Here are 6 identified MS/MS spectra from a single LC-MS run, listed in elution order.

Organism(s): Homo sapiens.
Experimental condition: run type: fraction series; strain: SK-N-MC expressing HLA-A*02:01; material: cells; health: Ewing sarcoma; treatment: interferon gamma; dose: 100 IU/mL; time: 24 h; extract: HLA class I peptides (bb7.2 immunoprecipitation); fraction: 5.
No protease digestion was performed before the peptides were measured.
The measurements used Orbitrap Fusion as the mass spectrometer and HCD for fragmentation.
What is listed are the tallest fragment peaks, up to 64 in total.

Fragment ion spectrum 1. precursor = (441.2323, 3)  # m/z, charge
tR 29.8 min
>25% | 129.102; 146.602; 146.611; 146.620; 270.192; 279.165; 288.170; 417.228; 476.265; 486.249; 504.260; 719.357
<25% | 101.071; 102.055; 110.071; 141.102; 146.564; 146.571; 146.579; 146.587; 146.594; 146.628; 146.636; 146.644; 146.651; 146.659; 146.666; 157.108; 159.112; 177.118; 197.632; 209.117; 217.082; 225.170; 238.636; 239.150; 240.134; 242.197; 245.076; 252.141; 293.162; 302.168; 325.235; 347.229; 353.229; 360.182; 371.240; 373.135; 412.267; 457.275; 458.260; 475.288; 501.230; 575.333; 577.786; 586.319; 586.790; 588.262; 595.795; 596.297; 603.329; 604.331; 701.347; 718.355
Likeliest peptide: RIM(ox)SVDEQKSL 99%
Mass error: +3.3 ppm; Protein's organism: Homo sapiens
Annotated peaks: 347.229 is y3, 475.288 is y4, 604.331 is y5, 719.357 is y6, 360.182 is y6(2+), 270.192 is b2, 417.228 is b3, 209.117 is b3(2+), 504.260 is b4, 603.329 is b5, 302.168 is b5(2+), 718.355 is b6, 595.795 is b10(2+), 457.275 is y4-H2O, 458.260 is y4-NH3, 586.319 is y5-H2O, 701.347 is y6-H2O, 353.229 is b3-CH4SO, 486.249 is b4-H2O, 293.162 is b5-H2O(2+), 586.790 is b10-H2O(2+), 242.197 is a2, 476.265 is a4, 575.333 is a5, 217.082 is internal-DE-CO, 245.076 is internal-DE, 373.135 is internal-DEQ, 501.230 is internal-DEQK, 101.071 is imm(Q), 102.055 is imm(E), 596.297 is b10(2+) isotope

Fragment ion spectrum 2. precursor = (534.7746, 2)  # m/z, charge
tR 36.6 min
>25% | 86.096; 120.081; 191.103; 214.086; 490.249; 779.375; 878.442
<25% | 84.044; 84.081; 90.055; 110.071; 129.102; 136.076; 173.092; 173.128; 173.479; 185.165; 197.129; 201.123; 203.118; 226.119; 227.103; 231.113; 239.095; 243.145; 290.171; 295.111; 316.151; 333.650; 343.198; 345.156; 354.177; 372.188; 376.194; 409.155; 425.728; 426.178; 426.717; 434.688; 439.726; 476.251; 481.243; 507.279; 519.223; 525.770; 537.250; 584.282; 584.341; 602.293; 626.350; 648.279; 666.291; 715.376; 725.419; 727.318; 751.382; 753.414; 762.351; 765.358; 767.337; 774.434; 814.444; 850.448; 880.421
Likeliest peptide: FM(ox)NKEIVTA 99%
Mass error: +2.4 ppm; Protein's organism: Homo sapiens
Annotated peaks: 90.055 is y1, 191.103 is y2, 290.171 is y3, 774.434 is y7, 295.111 is b2, 409.155 is b3, 537.250 is b4, 666.291 is b5, 333.650 is b5(2+), 779.375 is b6, 878.442 is b7, 439.726 is b7(2+), 490.249 is b8(2+), 173.092 is y2-H2O, 231.113 is b2-CH4SO, 345.156 is b3-CH4SO, 602.293 is b5-CH4SO, 648.279 is b5-H2O, 715.376 is b6-CH4SO, 762.351 is b6-NH3, 814.444 is b7-CH4SO, 481.243 is b8-H2O(2+), 751.382 is a6, 850.448 is a7, 525.770 is prec-H2O(2+), 173.128 is internal-VT-CO, 201.123 is internal-VT, 243.145 is internal-NK, 354.177 is internal-NKE-H2O, 372.188 is internal-NKE, 519.223 is internal-M(ox)NKE, 84.044 is imm(E-H2O), 84.081 is imm(K-NH3), 86.096 is imm(L/I), 120.081 is imm(F)

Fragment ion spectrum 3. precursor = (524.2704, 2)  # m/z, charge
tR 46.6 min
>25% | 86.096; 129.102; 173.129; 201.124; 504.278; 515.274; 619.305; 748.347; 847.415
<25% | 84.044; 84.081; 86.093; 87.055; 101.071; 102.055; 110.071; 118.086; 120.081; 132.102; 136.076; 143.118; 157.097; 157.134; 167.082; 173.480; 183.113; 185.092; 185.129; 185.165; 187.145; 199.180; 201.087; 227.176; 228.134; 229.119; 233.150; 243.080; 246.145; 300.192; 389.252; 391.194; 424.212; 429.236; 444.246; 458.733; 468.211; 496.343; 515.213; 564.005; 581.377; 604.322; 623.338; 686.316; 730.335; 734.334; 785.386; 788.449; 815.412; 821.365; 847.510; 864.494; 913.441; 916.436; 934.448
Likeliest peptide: SLVEDDRTL 99%
Mass error: +1.8 ppm; Protein's organism: Homo sapiens
Annotated peaks: 132.102 is y1, 233.150 is y2, 389.252 is y3, 504.278 is y4, 619.305 is y5, 748.347 is y6, 847.415 is y7, 424.212 is y7(2+), 201.124 is b2, 300.192 is b3, 429.236 is b4, 916.436 is b8, 730.335 is y6-H2O, 183.113 is b2-H2O, 173.129 is a2, 229.119 is internal-VE, 84.044 is imm(E-H2O), 86.096 is imm(L/I), 102.055 is imm(E)

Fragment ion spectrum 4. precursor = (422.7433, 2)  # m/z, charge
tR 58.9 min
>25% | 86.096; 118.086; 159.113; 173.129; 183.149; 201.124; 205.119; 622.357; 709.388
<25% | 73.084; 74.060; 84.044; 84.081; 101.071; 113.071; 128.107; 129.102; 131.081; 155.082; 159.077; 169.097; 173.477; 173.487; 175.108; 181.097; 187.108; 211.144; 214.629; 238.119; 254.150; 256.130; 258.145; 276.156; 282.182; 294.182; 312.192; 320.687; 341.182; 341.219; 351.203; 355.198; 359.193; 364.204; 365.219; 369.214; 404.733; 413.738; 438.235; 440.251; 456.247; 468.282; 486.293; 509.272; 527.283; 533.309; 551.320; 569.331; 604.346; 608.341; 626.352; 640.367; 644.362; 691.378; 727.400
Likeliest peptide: TVGTPIASV 99%
Mass error: +2.2 ppm; Protein's organism: Homo sapiens
Annotated peaks: 118.086 is y1, 205.119 is y2, 276.156 is y3, 486.293 is y5, 644.362 is y7, 201.124 is b2, 258.145 is b3, 359.193 is b4, 456.247 is b5, 569.331 is b6, 640.367 is b7, 727.400 is b8, 187.108 is y2-H2O, 468.282 is y5-H2O, 626.352 is y7-H2O, 341.182 is b4-H2O, 438.235 is b5-H2O, 551.320 is b6-H2O, 622.357 is b7-H2O, 709.388 is b8-H2O, 74.060 is a1, 173.129 is a2, 413.738 is prec-H2O(2+), 131.081 is internal-GT-CO, 159.077 is internal-GT, 183.149 is internal-PI-CO, 211.144 is internal-PI, 238.119 is internal-GTP-H2O, 256.130 is internal-GTP, 282.182 is internal-PIA, 294.182 is internal-TPI-H2O, 312.192 is internal-TPI, 355.198 is internal-VGTP, 369.214 is internal-GTPI, 86.096 is imm(L/I)

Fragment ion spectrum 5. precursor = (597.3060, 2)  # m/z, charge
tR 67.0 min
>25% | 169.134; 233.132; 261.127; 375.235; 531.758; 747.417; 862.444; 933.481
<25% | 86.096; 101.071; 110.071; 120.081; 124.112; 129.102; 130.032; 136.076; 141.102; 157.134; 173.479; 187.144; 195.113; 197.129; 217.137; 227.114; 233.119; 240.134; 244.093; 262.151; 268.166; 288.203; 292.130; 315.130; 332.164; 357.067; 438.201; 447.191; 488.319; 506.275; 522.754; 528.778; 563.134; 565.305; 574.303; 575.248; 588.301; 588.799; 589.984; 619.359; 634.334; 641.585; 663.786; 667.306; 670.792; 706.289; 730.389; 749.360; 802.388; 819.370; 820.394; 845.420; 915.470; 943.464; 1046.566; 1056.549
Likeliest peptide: M(ox)LADQMISRI 99%
Mass error: +2.5 ppm
Annotated peaks: 288.203 is y2, 375.235 is y3, 488.319 is y4, 619.359 is y5, 747.417 is y6, 862.444 is y7, 933.481 is y8, 1046.566 is y9, 261.127 is b2, 332.164 is b3, 447.191 is b4, 575.248 is b5, 706.289 is b6, 819.370 is b7, 531.758 is b9(2+), 730.389 is y6-NH3, 845.420 is y7-NH3, 915.470 is y8-H2O, 197.129 is b2-CH4SO, 268.166 is b3-CH4SO, 522.754 is b9-H2O(2+), 233.132 is a2, 565.305 is prec-CH4SO(2+), 588.301 is prec-H2O(2+), 244.093 is internal-DQ, 315.130 is internal-ADQ, 86.096 is imm(L/I), 101.071 is imm(Q), 588.799 is prec-H2O(2+) isotope

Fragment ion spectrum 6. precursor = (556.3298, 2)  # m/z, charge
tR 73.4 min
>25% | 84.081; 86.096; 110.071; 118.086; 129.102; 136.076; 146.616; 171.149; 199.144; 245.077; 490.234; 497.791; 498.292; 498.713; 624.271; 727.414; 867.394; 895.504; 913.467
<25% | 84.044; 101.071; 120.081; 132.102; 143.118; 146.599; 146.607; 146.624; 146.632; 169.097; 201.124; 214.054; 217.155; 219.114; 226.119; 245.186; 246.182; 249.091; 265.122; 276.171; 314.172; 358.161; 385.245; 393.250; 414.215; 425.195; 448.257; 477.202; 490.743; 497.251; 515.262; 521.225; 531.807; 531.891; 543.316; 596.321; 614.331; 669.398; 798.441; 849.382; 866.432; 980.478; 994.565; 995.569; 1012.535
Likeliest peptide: YLHTVIPAVV 99%
Mass error: +1.2 ppm; Protein's organism: Homo sapiens
Annotated peaks: 118.086 is y1, 217.155 is y2, 385.245 is y4, 414.215 is b3, 515.262 is b4, 614.331 is b5, 727.414 is b6, 895.504 is b8, 448.257 is b8(2+), 994.565 is b9, 497.791 is b9(2+), 497.251 is b4-H2O, 596.321 is b5-H2O, 86.096 is imm(L/I), 110.071 is imm(H), 136.076 is imm(Y), 498.292 is b9(2+) isotope, 995.569 is b9 isotope
Probably mixed in: VVDEIYFKV, charge 2, m/z 556.31; its peaks: 199.144 is b2, 246.182 is y2, 314.172 is b3, 393.250 is y3, 669.398 is y5, 798.441 is y6, 866.432 is b7, 913.467 is y7, 1012.535 is y8